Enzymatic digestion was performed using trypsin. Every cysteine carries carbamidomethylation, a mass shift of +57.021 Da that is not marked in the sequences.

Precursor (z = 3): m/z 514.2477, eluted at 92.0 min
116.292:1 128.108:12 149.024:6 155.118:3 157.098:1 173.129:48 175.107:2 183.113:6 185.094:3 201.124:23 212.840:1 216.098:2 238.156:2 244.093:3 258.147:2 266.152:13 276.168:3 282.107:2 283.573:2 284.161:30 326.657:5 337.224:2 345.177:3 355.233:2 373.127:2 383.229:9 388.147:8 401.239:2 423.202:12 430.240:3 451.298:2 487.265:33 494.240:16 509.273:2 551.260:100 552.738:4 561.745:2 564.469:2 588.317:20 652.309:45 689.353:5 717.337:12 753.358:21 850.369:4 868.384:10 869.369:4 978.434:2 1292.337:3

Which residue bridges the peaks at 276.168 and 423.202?
The match is methionine (M) with oxidation: gap 147.034, residue mass 147.035.

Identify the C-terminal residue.
R = arginine.

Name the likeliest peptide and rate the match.
VTTVGSQDTTGAM(+15.99)TR (0.99)

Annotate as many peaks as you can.
157.10 int VG, 173.13 a2, 183.11 b2-H2O, 201.12 b2, 216.10 int SQ, 244.09 int QD, 258.15 int TVG, 276.17 y2, 284.16 b3-H2O, 326.66 y6^2, 345.18 int TVGS, 383.23 b4-H2O, 388.15 int GSQD, 401.24 b4, 423.20 y3, 430.24 y4-CH4SO, 487.27 y5-CH4SO, 494.24 y4, 551.26 y5, 561.75 y11-H2O^2, 652.31 y6, 753.36 y7, 850.37 y8-H2O, 868.38 y8, 978.43 y9-H2O

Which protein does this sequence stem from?
Aconitate hydratase B (acnB, P56418, Helicobacter pylori), residues 399 to 413.

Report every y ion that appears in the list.
y2, y3, y4, y5, y6, y7 and y8.

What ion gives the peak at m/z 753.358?
The peak at m/z 753.358 belongs to y7, i.e. the last 7 residues (TTGAMTR), charge 1+.

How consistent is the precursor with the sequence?
The theoretical value, m/z 514.2472, yields a relative error of +0.9 ppm.